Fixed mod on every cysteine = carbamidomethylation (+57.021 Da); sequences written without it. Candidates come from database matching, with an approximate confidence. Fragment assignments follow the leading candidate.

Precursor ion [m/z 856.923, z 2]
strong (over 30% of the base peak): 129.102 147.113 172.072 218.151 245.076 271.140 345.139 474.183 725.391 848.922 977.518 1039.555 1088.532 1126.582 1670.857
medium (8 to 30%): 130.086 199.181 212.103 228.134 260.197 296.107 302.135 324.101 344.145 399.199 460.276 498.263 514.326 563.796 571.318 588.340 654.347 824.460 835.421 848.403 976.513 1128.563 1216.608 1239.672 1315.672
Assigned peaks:
| m/z | ion |
|---|---|
| 1126.582 | y10 |
| 474.183 | b4 |
| 725.391 | y6 |
| 245.076 | internal-DE |
| 129.102 | y1-H2O |
| 147.113 | y1 |
| 345.139 | b3 |
| 1039.555 | y9 |
| 218.151 | y2 |
| 571.318 | y5-NH3 |
| 344.145 | internal-VDE |
| 228.134 | internal-QV |
| 824.460 | y7 |
| 1239.672 | y11 |
| 212.103 | b2-H2O |
| 460.276 | y4 |
| 130.086 | y1-NH3 |
| 588.340 | y5 |
| 848.403 | parent-NH3++ |
| 563.796 | y10++ |
Best match: (carb)-SVDELSSQVHQLEAK
Match confidence: good, 90%
Not ruled out: n/a
Formula: C71H117N21O28; Intensity explained: 57%; Protein match: Lamin (NEMVEDRAFT_v1g170348, A7SGD1); Position in protein: 310-324; Organism: Nematostella vectensis; Stretches of unproven order: S1-D3, S7-Q8, L12-E13

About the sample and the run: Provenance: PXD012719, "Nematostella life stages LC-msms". The biological source of the sample is Nematostella vectensis. The peptides result from digestion with trypsin. Data acquired on Q Exactive. Note that fragments of known charge are reported as if singly charged.